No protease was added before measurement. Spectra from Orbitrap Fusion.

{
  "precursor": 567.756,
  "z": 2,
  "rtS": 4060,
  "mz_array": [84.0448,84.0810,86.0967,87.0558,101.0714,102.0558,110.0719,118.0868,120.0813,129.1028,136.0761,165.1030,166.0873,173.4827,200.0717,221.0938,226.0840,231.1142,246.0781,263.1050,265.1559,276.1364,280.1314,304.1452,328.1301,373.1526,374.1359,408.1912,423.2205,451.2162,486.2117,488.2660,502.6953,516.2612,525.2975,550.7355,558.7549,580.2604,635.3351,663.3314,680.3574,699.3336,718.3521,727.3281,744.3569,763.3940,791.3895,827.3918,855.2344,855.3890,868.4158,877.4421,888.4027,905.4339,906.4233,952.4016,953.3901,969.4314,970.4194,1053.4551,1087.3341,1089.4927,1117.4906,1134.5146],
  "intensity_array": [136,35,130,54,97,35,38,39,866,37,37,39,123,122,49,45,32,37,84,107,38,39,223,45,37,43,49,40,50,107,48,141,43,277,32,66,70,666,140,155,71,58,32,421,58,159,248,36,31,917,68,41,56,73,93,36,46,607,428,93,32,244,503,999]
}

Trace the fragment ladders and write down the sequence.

A neutral mass of 1133.497 Da follows from the precursor at m/z 567.756 with charge 2+.

Reading the y ions from the C-terminus, with water plus a proton (19.018) as the start:
y1 166.0873: +147.0695 = F
y2 280.1314: +114.0441 = N
y3 408.1912: +128.0598 = Q
Between the last y ion and the whole peptide (MH+): 726.31 = unidentified residues

Beginning at a proton (1.007), read the b ions from the N-terminus:
b2 304.1452: +303.1379 = a gap, perhaps M(+15.99) + R
b3 451.2162: +147.0710 = F
b4 580.2604: +129.0442 = E
b5 727.3281: +147.0677 = F
b6 855.3890: +128.0609 = Q
b7 969.4314: +114.0424 = N
Subtract the last b ion from the whole peptide (MH+, less water): 147.06 = F

The steps fix [303.1379]FEFQNF, where a mass stands for residues that they leave open.

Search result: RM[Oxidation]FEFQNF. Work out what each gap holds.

RM[Oxidation] accounts for the 303.1379 gap (calc. 303.137).
The whole peptide comes to 1133.496 Da, against 1133.497 measured.

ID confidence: 99%
Peak assignments: 1134.5146 (p); 855.3890 (b6); 120.0813 (Imm-F); 580.2604 (b4); 969.4314 (b7); 727.3281 (b5); 516.2612 (b4-CH4SO); 791.3895 (b6-CH4SO); 280.1314 (y2); 663.3314 (b5-CH4SO); 84.0448 (Imm-E-H2O); 166.0873 (y1); 263.1050 (y2-NH3); 451.2162 (b3); 101.0714 (Imm-Q); 905.4339 (b7-CH4SO); 558.7549 (p-H2O(2+)); 699.3336 (a5); 87.0558 (Imm-N); 423.2205 (a3); 304.1452 (b2); 408.1912 (y3); 276.1364 (int. FQ); 827.3918 (a6); 952.4016 (b7-NH3); 102.0558 (Imm-E)